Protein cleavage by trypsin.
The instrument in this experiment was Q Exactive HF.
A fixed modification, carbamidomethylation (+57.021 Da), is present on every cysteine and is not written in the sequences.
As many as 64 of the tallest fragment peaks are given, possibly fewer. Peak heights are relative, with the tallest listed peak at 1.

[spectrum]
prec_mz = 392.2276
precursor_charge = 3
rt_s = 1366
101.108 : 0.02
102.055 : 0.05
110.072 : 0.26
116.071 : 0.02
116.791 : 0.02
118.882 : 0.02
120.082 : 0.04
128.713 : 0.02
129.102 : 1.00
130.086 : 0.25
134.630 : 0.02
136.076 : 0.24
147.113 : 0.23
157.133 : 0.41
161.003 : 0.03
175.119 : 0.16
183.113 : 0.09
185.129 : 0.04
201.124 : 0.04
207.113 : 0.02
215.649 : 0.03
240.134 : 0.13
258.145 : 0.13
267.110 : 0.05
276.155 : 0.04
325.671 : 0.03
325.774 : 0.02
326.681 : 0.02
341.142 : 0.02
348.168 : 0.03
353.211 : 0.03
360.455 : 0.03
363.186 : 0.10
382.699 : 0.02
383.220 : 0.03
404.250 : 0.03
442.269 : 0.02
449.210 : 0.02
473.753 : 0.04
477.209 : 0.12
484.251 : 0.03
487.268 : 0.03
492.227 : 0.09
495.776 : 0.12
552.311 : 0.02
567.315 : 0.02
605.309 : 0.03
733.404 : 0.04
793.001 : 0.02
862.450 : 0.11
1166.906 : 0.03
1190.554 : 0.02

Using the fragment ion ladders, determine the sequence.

The neutral mass calculated from the precursor m/z 392.2276 and charge 3+ is 1173.661 Da.

For the y series, read from the C-terminus and start from water plus a proton (19.018):
y1 147.113: +128.095 = K
y2 276.155: +129.042 = E
y3 363.186: +87.031 = S
y4 492.227: +129.041 = E
y5 605.309: +113.082 = L/I
y6 733.404: +128.095 = K
y7 862.450: +129.046 = E
Whole peptide (MH+) minus the last y ion: 312.22 = possibly R + R

b series, N-terminal end first, starting from the mass of a proton (1.007):
b2 185.129: +184.122 = maybe A + L/I; order not shown
b4 442.269: +257.140 = maybe E + K, or R + T; order not shown

b 185.129 plus y 862.450 differs from the neutral mass plus two protons by 128.10 = K

Putting the steps together: {184.122}KEKLESEK. This is not a full sequence. Read L as L or I.

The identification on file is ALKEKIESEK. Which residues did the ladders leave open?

184.122: AL, 184.121 by calculation
Total: 1173.661 Da calculated, 1173.661 Da from the precursor.

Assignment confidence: 99%
Assignments: 101.11 imm K | 102.06 imm E | 129.10 y1-H2O | 130.09 y1-NH3 | 147.11 y1 | 157.13 a2 | 185.13 b2 | 258.15 y2-H2O | 276.16 y2 | 363.19 y3 | 442.27 b4 | 487.27 y8-NH3²⁺ | 492.23 y4 | 495.78 y8²⁺ | 552.31 y9²⁺ | 605.31 y5 | 733.40 y6 | 862.45 y7